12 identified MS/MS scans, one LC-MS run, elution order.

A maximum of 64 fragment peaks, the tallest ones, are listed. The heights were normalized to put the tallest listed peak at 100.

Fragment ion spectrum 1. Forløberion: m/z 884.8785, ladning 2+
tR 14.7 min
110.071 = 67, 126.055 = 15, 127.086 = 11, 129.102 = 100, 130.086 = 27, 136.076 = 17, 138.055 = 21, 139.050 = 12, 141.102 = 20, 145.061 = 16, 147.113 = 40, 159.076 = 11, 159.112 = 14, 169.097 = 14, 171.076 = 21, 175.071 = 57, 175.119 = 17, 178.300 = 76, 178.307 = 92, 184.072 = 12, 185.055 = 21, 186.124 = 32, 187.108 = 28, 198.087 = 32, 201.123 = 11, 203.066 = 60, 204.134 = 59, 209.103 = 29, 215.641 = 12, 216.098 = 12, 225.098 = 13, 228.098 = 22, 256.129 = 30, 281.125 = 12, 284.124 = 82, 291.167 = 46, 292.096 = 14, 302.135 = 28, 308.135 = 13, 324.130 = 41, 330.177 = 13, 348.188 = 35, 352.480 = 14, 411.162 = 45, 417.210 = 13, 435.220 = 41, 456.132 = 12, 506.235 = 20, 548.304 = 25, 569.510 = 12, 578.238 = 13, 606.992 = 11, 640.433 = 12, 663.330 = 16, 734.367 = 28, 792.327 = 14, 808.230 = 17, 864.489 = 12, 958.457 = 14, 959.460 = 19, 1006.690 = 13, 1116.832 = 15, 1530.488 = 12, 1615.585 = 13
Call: DSVASGM[+15.9949]M[+15.9949]SHADLSGSGK
Reliability: 99%
Matched peaks: H immonium 110.071; y1-H2O 129.102; y1-NH3 130.086; int. SG 145.061; y1 147.113; int. AS 159.076; a2 175.071; b2-H2O 185.055; y2-H2O 186.124; y2-NH3 187.108; int. ASG-H2O 198.087; int. LS 201.123; b2 203.066; y2 204.134; int. HA 209.103; int. ASG 216.098; int. SH 225.098; b3-H2O 284.124; y3 291.167; int. SGM[+15.9949] 292.096; b3 302.135; int. HAD 324.130; y4-H2O 330.177; y4 348.188; int. SHAD 411.162; y5-H2O 417.210; y5 435.220; y6 548.304; y7 663.330; y8 734.367; y10 958.457

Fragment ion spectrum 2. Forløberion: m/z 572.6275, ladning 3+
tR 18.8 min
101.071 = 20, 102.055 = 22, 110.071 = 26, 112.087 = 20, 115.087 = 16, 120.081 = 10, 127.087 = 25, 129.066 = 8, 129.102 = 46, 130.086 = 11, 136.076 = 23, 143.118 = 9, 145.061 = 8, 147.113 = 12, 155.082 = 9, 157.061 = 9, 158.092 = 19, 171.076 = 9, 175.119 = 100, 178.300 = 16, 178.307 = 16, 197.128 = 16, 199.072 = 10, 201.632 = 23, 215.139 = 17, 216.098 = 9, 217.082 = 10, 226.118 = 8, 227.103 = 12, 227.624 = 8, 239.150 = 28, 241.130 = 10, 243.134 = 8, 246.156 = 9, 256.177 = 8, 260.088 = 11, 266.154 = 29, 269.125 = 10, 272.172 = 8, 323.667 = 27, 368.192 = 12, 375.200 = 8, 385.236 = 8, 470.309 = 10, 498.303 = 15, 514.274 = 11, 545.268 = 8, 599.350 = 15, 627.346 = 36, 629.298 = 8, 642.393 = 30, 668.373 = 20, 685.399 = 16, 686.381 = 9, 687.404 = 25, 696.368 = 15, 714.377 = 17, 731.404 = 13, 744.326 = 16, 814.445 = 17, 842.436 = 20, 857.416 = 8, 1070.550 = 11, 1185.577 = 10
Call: VRELESQLDDEARR
Reliability: 99%
Matched peaks: Q immonium 101.071; E immonium 102.055; R-NH3 immonium 112.087; b2-NH3++ 120.081; y1-NH3 158.092; y1 175.119; int. ES-H2O 199.072; y3++ 201.632; int. EL-CO 215.139; int. SQ 216.098; int. ES 217.082; b2-NH3 239.150; int. EL 243.134; b2 256.177; y4++ 266.154; y5++ 323.667; b3-NH3 368.192; a4 470.309; b4 498.303; y4-NH3 514.274; y9++ 545.268; a5 599.350; b5 627.346; y5-NH3 629.298; a6 686.381; b6-H2O 696.368; b6 714.377; y6-NH3 744.326; a7 814.445; b7 842.436; y7-NH3 857.416; b9 1070.550; b10 1185.577

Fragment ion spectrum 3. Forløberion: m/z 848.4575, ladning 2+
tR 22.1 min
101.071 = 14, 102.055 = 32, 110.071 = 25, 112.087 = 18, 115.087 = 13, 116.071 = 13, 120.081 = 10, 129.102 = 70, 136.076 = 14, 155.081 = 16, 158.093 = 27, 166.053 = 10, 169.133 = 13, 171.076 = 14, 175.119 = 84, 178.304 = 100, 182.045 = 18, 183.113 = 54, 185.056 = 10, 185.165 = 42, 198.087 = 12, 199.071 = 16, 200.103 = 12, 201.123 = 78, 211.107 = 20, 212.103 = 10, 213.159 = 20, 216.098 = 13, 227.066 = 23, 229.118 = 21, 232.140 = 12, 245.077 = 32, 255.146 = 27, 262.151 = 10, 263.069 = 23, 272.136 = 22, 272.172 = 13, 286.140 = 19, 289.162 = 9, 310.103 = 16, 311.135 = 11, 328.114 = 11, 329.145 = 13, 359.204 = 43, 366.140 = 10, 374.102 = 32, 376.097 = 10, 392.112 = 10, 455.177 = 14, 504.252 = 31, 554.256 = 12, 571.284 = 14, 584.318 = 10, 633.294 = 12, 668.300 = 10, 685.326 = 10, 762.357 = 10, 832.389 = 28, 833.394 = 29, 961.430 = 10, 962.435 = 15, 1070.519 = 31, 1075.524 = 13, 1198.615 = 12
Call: LVEGVKGTINNPDSPR
Reliability: 99%
Matched peaks: E immonium 102.055; R-NH3 immonium 112.087; y1-NH3 158.093; y1 175.119; a2 185.165; b2 213.159; y2-NH3 255.146; y2 272.172; int. VEG 286.140; y3 359.204; y5-NH3 554.256; y5 571.284; y6-NH3 668.300; y6 685.326; y10 1070.519; y11 1198.615
Another precursor seems to contribute: EVEDM[+15.9949]LEAQESQNR (2+), giving b2 229.118; y2 289.162; y4 504.252; y5 633.294; y7 832.389; y8 961.430

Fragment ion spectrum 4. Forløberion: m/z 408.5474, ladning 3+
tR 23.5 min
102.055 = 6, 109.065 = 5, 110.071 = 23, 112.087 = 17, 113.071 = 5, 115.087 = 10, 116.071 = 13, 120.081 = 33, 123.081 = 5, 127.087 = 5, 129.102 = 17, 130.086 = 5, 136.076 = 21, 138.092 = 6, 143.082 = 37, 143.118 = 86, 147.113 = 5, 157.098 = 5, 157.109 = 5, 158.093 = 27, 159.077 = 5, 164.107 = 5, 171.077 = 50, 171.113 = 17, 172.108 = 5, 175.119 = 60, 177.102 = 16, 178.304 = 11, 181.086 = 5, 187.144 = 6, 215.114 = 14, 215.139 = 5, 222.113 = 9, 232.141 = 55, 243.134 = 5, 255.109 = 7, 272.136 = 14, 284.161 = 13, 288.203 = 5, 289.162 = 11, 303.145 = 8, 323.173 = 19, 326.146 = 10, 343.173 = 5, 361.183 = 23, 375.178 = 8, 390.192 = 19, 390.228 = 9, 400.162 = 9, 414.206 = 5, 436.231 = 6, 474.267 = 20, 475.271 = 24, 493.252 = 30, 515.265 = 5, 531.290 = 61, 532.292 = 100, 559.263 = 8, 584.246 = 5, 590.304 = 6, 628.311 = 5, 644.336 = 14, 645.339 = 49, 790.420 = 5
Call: NYRPSIGFNR
Reliability: 99%
Matched peaks: R-NH3 immonium 112.087; F immonium 120.081; Y immonium 136.076; y1-H2O 157.109; y1-NH3 158.093; y1 175.119; y2-NH3 272.136; y2 289.162; y3 436.231; y4 493.252; y7 790.420

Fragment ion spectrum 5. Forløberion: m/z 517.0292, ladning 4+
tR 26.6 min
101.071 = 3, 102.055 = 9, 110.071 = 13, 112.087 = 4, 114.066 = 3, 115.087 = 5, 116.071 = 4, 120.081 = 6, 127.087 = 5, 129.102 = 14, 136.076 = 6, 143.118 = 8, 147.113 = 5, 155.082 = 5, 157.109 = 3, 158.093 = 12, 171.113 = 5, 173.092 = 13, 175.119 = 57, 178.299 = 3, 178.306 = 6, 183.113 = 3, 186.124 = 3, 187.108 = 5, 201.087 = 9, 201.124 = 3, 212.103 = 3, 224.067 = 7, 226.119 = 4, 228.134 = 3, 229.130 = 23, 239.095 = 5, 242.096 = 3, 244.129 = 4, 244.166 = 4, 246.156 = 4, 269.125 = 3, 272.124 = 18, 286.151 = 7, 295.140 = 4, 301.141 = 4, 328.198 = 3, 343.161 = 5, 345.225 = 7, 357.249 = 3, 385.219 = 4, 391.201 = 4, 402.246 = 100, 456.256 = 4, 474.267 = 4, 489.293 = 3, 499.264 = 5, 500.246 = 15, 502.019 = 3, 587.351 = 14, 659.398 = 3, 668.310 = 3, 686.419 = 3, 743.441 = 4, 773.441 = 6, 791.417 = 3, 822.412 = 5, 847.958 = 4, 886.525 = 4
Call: AEAVIGERESHLNAVWKR
Reliability: 99%
Matched peaks: E immonium 102.055; H immonium 110.071; R-NH3 immonium 112.087; y1-H2O 157.109; y1-NH3 158.093; a2 173.092; y1 175.119; b2 201.087; a3 244.129; b3 272.124; int. IGER 456.256; y3 489.293; y5 659.398; y6 773.441; y13++ 791.417; y14++ 847.958; y7 886.525

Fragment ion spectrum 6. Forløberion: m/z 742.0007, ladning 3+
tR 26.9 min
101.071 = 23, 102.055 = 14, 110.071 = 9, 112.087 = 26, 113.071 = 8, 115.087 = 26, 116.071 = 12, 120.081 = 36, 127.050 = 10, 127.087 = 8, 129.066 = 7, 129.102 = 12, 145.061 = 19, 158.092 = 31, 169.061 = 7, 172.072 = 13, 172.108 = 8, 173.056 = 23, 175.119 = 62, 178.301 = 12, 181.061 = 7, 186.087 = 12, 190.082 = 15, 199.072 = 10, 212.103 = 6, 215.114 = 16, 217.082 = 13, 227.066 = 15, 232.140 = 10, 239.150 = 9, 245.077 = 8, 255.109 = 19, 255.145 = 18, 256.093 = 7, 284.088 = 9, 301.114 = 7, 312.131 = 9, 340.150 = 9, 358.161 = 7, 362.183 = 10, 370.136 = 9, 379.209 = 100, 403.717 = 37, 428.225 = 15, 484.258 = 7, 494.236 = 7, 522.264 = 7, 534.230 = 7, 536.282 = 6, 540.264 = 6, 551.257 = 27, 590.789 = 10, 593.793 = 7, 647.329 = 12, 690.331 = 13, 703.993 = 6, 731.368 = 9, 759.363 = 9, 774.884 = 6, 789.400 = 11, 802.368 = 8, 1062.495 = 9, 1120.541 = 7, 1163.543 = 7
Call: DGQDEDDRLTGSEVRGDFGR
Reliability: 99%
Matched peaks: Q immonium 101.071; E immonium 102.055; R-NH3 immonium 112.087; F immonium 120.081; a2 145.061; y1-NH3 158.092; b2 173.056; y1 175.119; int. GQ 186.087; int. SE-H2O 199.072; y2-NH3 215.114; int. SE 217.082; int. DE-H2O 227.066; y2 232.140; int. DE 245.077; b3-NH3 284.088; b3 301.114; y3-NH3 362.183; y3 379.209; y7++ 403.717; int. VRGD 428.225; y4 494.236; y5-NH3 534.230; y10++ 540.264; y5 551.257; y11++ 590.789; y12++ 647.329; y6-NH3 690.331; y7-NH3 789.400; y10-NH3 1062.495; y11-NH3 1163.543

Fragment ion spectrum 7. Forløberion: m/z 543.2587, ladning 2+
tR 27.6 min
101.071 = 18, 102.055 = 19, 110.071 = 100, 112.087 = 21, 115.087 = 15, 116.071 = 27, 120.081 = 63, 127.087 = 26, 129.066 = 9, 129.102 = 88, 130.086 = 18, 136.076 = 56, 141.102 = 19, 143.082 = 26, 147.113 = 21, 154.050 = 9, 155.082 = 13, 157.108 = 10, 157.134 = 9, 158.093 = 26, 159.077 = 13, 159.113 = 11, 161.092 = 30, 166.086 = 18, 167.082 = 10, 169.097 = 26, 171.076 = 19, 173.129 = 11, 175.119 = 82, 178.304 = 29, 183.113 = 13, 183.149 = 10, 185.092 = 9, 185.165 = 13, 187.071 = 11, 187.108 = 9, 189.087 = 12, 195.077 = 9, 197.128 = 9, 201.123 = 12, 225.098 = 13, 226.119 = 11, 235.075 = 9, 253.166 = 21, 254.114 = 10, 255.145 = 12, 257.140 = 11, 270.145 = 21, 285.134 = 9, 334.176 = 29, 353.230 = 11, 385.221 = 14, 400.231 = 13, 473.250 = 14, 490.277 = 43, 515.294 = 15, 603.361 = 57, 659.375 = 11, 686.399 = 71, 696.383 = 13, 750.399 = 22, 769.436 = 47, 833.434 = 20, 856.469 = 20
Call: TSM[+15.9949]M[+15.9949]IRPAF
Reliability: 99%
Matched peaks: R-NH3 immonium 112.087; F immonium 120.081; a2 161.092; y1 166.086; b2-H2O 171.076; b2 189.087; y3 334.176; y4-NH3 473.250; y4 490.277; y5 603.361; y6-CH4SO 686.399; y6 750.399; y7-CH4SO 833.434

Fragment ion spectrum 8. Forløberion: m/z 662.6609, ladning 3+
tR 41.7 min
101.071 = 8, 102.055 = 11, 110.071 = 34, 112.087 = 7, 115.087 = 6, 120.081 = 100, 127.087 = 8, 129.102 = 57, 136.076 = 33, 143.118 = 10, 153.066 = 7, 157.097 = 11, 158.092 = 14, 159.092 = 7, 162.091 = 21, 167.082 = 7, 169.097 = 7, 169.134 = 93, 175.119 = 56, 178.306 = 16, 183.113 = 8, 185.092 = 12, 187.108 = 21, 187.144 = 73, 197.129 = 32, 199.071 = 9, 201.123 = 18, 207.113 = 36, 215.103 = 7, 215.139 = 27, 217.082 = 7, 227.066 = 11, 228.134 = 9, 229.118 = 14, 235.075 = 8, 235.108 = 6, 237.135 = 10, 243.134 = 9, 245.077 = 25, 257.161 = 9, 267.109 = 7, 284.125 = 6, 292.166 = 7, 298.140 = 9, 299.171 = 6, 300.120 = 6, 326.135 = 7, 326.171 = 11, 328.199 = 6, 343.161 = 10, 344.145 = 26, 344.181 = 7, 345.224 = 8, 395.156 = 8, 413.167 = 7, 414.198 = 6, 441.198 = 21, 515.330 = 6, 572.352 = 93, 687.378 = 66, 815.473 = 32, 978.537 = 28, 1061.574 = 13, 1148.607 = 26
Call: FSPVEDVSM[+15.9949]YKDGGIAVR
Reliability: 90%
Matched peaks: E immonium 102.055; R-NH3 immonium 112.087; F immonium 120.081; Y immonium 136.076; y1-NH3 158.092; y1 175.119; a2 207.113; int. GGI 228.134; b2 235.108; y2-NH3 257.161; int. GGIA 299.171; int. VED-H2O 326.135; int. PVE 326.171; y3-NH3 328.199; int. DGGI 343.161; int. VED 344.145; y3 345.224; int. PVED 441.198; y5 515.330; y6 572.352; y7 687.378; y8 815.473; y9 978.537; y10-CH4SO 1061.574; y11-CH4SO 1148.607

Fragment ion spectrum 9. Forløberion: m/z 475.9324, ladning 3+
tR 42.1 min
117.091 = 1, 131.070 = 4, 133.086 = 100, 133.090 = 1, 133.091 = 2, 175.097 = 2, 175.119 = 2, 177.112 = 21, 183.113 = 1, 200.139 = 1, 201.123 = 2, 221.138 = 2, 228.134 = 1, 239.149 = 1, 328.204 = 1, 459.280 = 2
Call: INIDISDLNPRR
Reliability: 90%
Matched peaks: y1 175.119; a2 200.139; b2 228.134; y5++ 328.204

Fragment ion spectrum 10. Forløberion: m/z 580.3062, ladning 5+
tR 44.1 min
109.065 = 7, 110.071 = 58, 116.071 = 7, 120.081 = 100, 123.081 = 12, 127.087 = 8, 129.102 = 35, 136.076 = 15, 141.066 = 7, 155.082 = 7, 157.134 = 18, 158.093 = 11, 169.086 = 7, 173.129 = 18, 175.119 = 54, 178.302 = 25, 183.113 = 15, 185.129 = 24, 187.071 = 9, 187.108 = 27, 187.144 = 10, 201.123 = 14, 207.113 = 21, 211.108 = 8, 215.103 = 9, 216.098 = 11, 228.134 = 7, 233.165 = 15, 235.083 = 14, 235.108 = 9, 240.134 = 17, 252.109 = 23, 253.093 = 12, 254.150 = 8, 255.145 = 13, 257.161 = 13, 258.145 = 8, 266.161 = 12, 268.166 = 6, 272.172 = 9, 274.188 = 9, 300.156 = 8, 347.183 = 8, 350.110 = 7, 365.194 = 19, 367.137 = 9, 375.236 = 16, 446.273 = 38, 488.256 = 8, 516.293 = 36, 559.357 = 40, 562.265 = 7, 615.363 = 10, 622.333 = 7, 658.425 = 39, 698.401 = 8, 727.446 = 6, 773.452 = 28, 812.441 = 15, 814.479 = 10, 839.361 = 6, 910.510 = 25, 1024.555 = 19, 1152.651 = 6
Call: LNHKEFSFIADVTNEKNHDVLATVR
Reliability: 99%
Matched peaks: H immonium 110.071; F immonium 120.081; int. IA-CO 157.134; y1-NH3 158.093; int. VT-CO 173.129; y1 175.119; int. VT-H2O 183.113; int. IA 185.129; int. AD 187.071; int. DV-CO 187.108; int. VT 201.123; int. FS-CO 207.113; b2-NH3 211.108; int. DV 215.103; int. TN 216.098; b2 228.134; int. FS 235.108; int. KE-H2O 240.134; int. NH 252.109; int. HD 253.093; y2-NH3 257.161; int. KE 258.145; int. HK 266.161; y2 274.188; int. IAD 300.156; b3-H2O 347.183; b3 365.194; int. NHD 367.137; y3 375.236; y4 446.273; y5 559.357; b5 622.333; y6 658.425; y7 773.452; y8 910.510; y9 1024.555; y10 1152.651

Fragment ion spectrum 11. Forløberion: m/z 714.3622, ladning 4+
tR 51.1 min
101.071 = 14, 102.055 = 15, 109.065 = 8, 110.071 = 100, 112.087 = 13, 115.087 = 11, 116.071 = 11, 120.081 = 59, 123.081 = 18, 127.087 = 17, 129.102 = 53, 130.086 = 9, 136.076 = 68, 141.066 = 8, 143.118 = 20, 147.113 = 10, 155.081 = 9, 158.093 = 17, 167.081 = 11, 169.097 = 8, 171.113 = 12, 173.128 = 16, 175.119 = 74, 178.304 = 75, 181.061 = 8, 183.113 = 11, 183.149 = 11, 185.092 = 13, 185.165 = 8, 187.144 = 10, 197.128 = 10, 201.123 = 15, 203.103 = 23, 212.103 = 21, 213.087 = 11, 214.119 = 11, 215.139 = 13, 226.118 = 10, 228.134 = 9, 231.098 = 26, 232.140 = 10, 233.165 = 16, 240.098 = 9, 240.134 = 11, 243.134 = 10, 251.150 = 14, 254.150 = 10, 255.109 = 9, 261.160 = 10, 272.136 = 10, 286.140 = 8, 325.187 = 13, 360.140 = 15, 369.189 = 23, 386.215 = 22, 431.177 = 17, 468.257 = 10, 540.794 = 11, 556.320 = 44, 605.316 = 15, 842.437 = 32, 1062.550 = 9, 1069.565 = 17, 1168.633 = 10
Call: TEEAIQQGKELHIEEFESSLGLPNR
Reliability: 90%
Matched peaks: Q immonium 101.071; E immonium 102.055; H immonium 110.071; R-NH3 immonium 112.087; F immonium 120.081; y1-NH3 158.093; y1 175.119; a2 203.103; b2-H2O 213.087; b2 231.098; y2-NH3 272.136; int. LPN 325.187; b3 360.140; y3-NH3 369.189; y3 386.215; b4 431.177; y5 556.320

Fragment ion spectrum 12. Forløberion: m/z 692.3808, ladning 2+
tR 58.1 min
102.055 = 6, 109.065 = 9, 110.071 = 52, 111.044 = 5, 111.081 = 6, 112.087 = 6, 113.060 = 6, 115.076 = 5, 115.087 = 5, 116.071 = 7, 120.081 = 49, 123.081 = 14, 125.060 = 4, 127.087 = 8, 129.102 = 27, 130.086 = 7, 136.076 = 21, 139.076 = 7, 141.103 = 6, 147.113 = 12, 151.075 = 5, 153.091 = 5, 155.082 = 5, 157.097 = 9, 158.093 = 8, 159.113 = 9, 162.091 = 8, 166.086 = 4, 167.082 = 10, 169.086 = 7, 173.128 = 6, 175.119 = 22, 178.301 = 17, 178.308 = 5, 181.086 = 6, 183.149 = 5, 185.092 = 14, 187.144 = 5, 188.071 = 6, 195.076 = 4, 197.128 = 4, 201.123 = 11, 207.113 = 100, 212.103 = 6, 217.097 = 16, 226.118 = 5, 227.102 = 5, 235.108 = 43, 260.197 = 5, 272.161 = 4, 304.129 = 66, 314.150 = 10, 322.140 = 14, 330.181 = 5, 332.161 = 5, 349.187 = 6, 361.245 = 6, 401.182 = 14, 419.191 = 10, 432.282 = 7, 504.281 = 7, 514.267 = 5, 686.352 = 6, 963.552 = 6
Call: SFSVPSFSLATLK
Reliability: 99%
Matched peaks: F immonium 120.081; y1-H2O 129.102; y1-NH3 130.086; y1 147.113; int. PS-CO 157.097; int. PS-H2O 167.082; int. SL-CO 173.128; int. PS 185.092; int. VP 197.128; int. SL 201.123; a2 207.113; b2-H2O 217.097; b2 235.108; y2 260.197; int. SLA 272.161; b3-H2O 304.129; int. PSF-H2O 314.150; b3 322.140; int. PSF 332.161; y3 361.245; int. PSFS 419.191; y4 432.282; y9 963.552

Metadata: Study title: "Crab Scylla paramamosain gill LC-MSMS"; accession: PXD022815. The sample under study is from Scylla paramamosain. Digestion: trypsin. The instrument in this experiment was Orbitrap Fusion Lumos; ions were fragmented by HCD.